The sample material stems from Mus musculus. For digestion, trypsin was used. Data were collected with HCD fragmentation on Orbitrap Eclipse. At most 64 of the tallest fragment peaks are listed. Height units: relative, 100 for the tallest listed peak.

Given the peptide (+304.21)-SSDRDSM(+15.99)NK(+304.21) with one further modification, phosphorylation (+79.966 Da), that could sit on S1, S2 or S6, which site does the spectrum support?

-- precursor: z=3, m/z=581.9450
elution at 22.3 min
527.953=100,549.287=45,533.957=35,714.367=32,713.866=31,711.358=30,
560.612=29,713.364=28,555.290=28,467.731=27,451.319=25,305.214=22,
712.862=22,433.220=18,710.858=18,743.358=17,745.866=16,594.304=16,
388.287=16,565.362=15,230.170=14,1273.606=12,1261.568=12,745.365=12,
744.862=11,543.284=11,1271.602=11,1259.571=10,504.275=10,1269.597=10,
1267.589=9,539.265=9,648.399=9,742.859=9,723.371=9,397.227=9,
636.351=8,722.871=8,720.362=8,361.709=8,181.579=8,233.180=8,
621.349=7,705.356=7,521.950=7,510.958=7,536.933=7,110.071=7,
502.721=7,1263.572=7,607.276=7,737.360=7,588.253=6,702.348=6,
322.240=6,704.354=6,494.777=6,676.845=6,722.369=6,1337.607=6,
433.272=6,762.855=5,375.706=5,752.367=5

The peptide is (+304.21)-SSDRDS(+79.97)M(+15.99)NK(+304.21), with the modification on S6. ion(s): b4++ at 375.706, b5++ at 433.220 and b3 at 594.304 | fits: S6 | does not fit: S2. ion(s): b4++ at 375.706, b5++ at 433.220 and b3 at 594.304 | fits: S6 | does not fit: S1.

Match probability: 0.99
Matched peaks: precursor-H3PO4+++ at 549.287, precursor-CH4SO+++ at 560.612, b6-H3PO4++ at 467.731, y1 at 451.319, intact tag at 305.214, b5++ at 433.220, b3 at 594.304, y2 at 565.362, y3-CH4SO at 648.399, b4++ at 375.706